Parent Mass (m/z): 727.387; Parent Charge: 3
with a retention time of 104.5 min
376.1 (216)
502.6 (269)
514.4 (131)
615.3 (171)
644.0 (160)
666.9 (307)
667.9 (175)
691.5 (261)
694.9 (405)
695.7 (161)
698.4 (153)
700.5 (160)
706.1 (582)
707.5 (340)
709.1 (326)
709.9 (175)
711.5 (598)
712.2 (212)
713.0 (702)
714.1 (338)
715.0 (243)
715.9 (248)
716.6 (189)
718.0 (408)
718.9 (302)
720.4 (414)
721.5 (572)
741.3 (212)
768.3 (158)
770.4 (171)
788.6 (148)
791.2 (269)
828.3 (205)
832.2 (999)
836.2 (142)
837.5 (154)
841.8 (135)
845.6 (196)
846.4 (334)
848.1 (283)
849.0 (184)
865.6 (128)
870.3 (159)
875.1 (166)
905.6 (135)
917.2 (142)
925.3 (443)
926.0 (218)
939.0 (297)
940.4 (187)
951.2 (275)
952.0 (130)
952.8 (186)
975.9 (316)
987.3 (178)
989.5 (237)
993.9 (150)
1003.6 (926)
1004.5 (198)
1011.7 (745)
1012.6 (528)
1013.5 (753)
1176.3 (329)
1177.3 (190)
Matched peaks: 644.0 is y5, 741.3 is y6, 951.2 is y8, 1176.3 is y10, 666.9 is y11++, 875.1 is y14++, 925.3 is y15++, 848.1 is b5, 502.6 is b6++, 615.3 is b8++, 720.4 is b10++, 846.4 is b13++, 939.0 is b14++, 1003.6 is b15++, 836.2 is y7-H2O, 987.3 is b6-NH3, 721.5 is precursor-H2O+++, 849.0 is b5 isotope, 952.0 is y8 isotope, 1177.3 is y10 isotope
Possible sequences:
1. (tmt)-TTTWERPQPLPPGWER (confidence 0.99)
Formula: C97[13C]4H151N26[15N]O27
Theoretical neutral mass: 2179.1377 Da
Explained intensity: 32%
Neutral mass: 2179.139 Da

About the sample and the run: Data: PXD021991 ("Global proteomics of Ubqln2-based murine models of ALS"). Species listed for the study: Homo sapiens and Mus musculus. Recorded for this sample: material: hippocampus; tmt channels: Ubqln2 knockout and wild type littermates mixed; method: TMT10-plex SPS-MS3, Orbitrap Fusion; fraction: 6. Proteins were cut into peptides with trypsin. Fragmentation technique: CID. MS2 resolution: low (0.5 m/z tolerance).